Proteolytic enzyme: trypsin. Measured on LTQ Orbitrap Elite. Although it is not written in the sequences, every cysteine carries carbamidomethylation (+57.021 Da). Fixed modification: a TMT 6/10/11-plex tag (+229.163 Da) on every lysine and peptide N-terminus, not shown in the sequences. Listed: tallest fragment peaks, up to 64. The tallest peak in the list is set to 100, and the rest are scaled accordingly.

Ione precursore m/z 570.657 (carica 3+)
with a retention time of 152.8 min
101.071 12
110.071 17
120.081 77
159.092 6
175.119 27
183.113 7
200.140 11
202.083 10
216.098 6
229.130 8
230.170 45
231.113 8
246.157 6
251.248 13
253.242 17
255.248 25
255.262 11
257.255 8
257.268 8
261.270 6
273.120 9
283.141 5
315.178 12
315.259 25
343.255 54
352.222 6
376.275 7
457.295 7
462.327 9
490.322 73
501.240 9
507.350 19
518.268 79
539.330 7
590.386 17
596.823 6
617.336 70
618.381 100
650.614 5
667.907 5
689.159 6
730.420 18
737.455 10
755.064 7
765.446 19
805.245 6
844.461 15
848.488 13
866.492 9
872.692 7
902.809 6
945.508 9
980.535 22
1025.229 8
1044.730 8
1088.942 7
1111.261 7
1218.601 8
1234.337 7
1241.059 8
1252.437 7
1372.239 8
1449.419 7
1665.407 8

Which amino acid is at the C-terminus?
Arginine, written R.

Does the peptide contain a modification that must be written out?
None to report.

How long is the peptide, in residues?
It has 13 residues.

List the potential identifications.
IFQFTNIVSNAAR
Match probability: 0.99

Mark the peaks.
101.071 imm. Q | 120.081 imm. F | 175.119 y1 | 202.083 int(SN) | 216.098 int(TN) | 229.130 y2-NH3 | 230.170 whole tag | 246.157 y2 | 273.120 int(SNA) | 315.259 a1 | 343.255 b1 | 462.327 a2 | 490.322 b2 | 501.240 y5-NH3 | 518.268 y5 | 590.386 a3 | 617.336 y6 | 618.381 b3 | 730.420 y7 | 737.455 a4 | 765.446 b4 | 844.461 y8 | 848.488 b5-H2O | 866.492 b5 | 945.508 y9 | 980.535 b6

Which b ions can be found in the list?
b1, b2, b3, b4, b5 and b6.

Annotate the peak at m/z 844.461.
That's y8 at m/z 844.461, in other words the last 8 residues (NIVSNAAR), charge 1+.

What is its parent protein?
Isochorismatase domain containing 2 (A0A3Q2FC95), residues 9 to 21.